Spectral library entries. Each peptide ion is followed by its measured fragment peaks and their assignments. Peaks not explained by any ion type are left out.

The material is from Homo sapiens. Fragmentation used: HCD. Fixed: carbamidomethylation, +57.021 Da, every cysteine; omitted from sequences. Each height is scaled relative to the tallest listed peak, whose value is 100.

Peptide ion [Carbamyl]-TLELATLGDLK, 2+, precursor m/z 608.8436
> 129.102; 14 (y1-H2O)
> 130.086; 7 (y1-NH3)
> 145.061; 17 (b1)
> 147.113; 17 (y1)
> 187.144; 52 (internal TL-CO)
> 197.128; 8 (internal TL-H2O)
> 215.139; 47 (internal TL)
> 240.134; 100 (b2-H2O)
> 243.134; 37 (internal LE)
> 258.145; 29 (b2)
> 260.197; 50 (y2)
> 268.165; 11 (internal LAT-H2O)
> 286.140; 12 (internal LGD)
> 286.176; 10 (internal LAT)
> 356.218; 7 (internal LEL)
> 359.192; 9 (a3)
> 375.223; 17 (y3)
> 387.187; 74 (b3)
> 432.245; 49 (y4)
> 500.272; 15 (b4)
> 545.329; 27 (y5)
> 553.297; 10 (b5-H2O)
> 571.310; 10 (b5)
> 646.377; 50 (y6)
> 699.401; 10 (y7-H2O)
> 717.414; 65 (y7)
> 812.485; 7 (y8-H2O)
> 830.499; 52 (y8)
> 941.529; 14 (y9-H2O)
> 959.540; 37 (y9)
> 1072.625; 8 (y10)
Match confidence: 99%

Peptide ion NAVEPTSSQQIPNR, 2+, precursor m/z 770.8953
> 158.093; 12 (a2)
> 171.114; 2 (internal AV)
> 175.120; 4 (y1)
> 186.088; 28 (b2)
> 229.118; 8 (internal VE)
> 257.162; 7 (a3)
> 267.146; 2 (b3-H2O)
> 268.130; 7 (b3-NH3)
> 285.157; 46 (b3)
> 386.216; 54 (y3)
> 397.176; 2 (b4-NH3)
> 414.199; 15 (b4)
> 499.300; 8 (y4)
> 555.785; 2 (y10-NH3++)
> 564.297; 25 (y10++)
> 627.363; 5 (y5)
> 628.819; 2 (y11++)
> 755.419; 2 (y6)
> 842.451; 6 (y7)
> 929.484; 10 (y8)
> 1030.537; 5 (y9)
> 1110.568; 2 (y10-NH3)
> 1127.586; 100 (y10)
> 1238.626; 4 (y11-H2O)
> 1256.630; 34 (y11)
Match confidence: 99%

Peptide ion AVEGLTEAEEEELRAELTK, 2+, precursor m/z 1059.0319
> 171.113; 26 (b2)
> 230.150; 6 (y2-H2O)
> 248.160; 30 (y2)
> 300.155; 8 (b3)
> 357.175; 27 (b4)
> 361.244; 23 (y3)
> 442.265; 34 (a5)
> 470.264; 9 (b5)
> 571.313; 20 (b6)
> 682.328; 7 (b7-H2O)
> 824.410; 11 (y14++)
> 830.509; 23 (y7)
> 900.436; 10 (b9)
> 909.450; 39 (y16++)
> 959.553; 10 (y8)
> 964.971; 30 (y17-H2O++)
> 973.994; 38 (y17++)
> 1050.017; 38 (parent-H2O++)
> 1050.534; 37 (parent-NH3++)
> 1088.585; 23 (y9)
> 1217.629; 27 (y10)
> 1346.677; 52 (y11)
> 1417.723; 76 (y12)
> 1546.770; 45 (y13)
> 1647.807; 100 (y14)
> 1756.828; 20 (b16)
> 1817.885; 19 (y16)
> 1869.909; 12 (b17)
Match confidence: 99%